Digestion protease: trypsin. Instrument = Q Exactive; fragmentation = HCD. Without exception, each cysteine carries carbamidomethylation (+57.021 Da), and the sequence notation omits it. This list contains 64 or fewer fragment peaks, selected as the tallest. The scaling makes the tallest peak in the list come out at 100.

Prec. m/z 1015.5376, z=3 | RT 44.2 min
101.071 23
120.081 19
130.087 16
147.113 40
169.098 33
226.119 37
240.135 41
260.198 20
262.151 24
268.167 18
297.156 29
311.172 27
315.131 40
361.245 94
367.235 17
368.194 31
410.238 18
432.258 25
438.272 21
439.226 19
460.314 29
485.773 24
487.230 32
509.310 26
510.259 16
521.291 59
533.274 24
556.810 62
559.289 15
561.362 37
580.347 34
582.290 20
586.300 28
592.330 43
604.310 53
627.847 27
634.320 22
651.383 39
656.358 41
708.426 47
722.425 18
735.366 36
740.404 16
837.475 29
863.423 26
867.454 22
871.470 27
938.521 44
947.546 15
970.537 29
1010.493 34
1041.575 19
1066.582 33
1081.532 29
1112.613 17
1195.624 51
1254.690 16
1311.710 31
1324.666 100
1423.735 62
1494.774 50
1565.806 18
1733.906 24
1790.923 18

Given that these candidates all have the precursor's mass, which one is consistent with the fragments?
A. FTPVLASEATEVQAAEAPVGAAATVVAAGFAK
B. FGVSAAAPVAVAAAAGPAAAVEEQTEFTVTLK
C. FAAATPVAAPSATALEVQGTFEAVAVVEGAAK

B; FGVSAAAPVAVAAAAGPAAAVEEQTEFTVTLK.

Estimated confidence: 0.99
Peak labels:
immonium Q 101.071
immonium F 120.081
y1-NH3 130.087
y1 147.113
int(AP) 169.098
int(AGP) 226.119
int(AAP) 240.135
y2 260.198
int(APV) 268.167
int(AAGP) 297.156
int(AAAP) 311.172
y3 361.245
int(PVAV) 367.235
y7-H2O 2+ 410.238
int(PVAVA) 438.272
y4 460.314
int(PVAVAA) 509.310
b6 533.274
y5 561.362
b7-H2O 586.300
b7 604.310
y6 708.426
y7 837.475
y16 2+ 867.454
b10 871.470
y8 938.521
b11 970.537
b12 1041.575
y9 1066.582
b13 1112.613
y10 1195.624
b15 1254.690
b16 1311.710
y11 1324.666
y12 1423.735
y13 1494.774
y14 1565.806
y16 1733.906
y17 1790.923